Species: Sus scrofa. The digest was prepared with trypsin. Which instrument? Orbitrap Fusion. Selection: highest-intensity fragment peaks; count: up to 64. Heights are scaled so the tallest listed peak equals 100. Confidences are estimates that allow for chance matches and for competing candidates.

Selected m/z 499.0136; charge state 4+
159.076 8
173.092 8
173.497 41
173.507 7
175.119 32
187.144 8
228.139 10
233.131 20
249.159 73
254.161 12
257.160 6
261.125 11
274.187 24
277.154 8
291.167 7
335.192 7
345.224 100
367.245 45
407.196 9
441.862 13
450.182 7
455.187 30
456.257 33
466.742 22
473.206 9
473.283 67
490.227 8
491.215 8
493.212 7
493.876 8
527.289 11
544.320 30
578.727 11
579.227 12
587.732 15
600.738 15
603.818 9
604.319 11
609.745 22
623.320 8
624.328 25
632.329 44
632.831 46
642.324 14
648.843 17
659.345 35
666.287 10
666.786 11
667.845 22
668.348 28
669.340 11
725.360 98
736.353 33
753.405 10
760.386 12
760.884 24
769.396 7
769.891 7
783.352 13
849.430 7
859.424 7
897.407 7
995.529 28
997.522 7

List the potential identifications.
#1 RPIPC[Carboxymethyl]KLEPGGGADAQAVR [high]

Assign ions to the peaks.
175.12 y1, 274.19 y2, 345.22 y3, 473.28 y4, 544.32 y5, 659.35 y6, 254.16 b2, 367.25 b3, 753.41 b6, 995.53 b8, 603.82 b11²⁺, 632.33 b12²⁺, 667.85 b13²⁺, 725.36 b14²⁺, 760.88 b15²⁺, 257.16 y2-NH3, 456.26 y4-NH3, 527.29 y5-NH3, 642.32 y6-NH3, 769.40 y8-H2O, 623.32 b12-H2O²⁺, 455.19 internal PGGGAD, 604.32 b11²⁺ isotope, 632.83 b12²⁺ isotope, 668.35 b13²⁺ isotope

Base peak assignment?
Assignment for m/z 345.224: y3, i.e. the last 3 residues (AVR), charge 1+.